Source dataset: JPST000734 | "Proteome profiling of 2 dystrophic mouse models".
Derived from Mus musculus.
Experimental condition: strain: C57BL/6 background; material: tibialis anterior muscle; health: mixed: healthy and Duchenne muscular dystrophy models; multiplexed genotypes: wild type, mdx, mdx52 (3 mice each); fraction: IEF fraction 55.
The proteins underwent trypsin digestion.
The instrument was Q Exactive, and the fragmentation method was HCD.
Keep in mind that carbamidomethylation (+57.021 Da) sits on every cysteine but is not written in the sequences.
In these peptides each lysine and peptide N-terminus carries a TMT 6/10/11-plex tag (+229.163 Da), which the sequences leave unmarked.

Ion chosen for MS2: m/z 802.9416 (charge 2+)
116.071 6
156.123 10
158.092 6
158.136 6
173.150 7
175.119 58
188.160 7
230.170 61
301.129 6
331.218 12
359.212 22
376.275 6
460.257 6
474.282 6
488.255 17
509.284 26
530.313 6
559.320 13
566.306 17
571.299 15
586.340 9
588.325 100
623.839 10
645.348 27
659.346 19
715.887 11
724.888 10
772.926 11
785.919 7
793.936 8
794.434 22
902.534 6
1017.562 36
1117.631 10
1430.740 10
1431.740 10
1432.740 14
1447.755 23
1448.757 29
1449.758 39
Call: EEGKDNWIR
Certainty: firm
Mods: only the fixed ones
Molecular formula: C65[13C]8H115N17[15N]2O21
Share of listed intensity explained: 68%
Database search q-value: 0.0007
Source protein: Titin (Ttn, A2ASS6)
Protein positions: 15121-15129
Measured neutral mass: 1603.869 Da
Fragment annotation:
116.071 6 none
156.123 10 none
158.092 6 y1-NH3
158.136 6 none
173.150 7 none
175.119 58 y1
188.160 7 none
230.170 61 intact tag
301.129 6 internal-NW
331.218 12 a1
359.212 22 b1
376.275 6 none
460.257 6 a2
474.282 6 y3
488.255 17 b2
509.284 26 b5 2+
530.313 6 internal-GKD
559.320 13 y7 2+
566.306 17 b6 2+
571.299 15 y4-NH3
586.340 9 none
588.325 100 y4
623.839 10 y8 2+
645.348 27 none
659.346 19 b7 2+
715.887 11 b8 2+
724.888 10 none
772.926 11 none
785.919 7 none
793.936 8 parent-H2O 2+
794.434 22 parent-NH3 2+
902.534 6 b4
1017.562 36 b5
1117.631 10 y7
1430.740 10 none
1431.740 10 none
1432.740 14 none
1447.755 23 none
1448.757 29 none
1449.758 39 none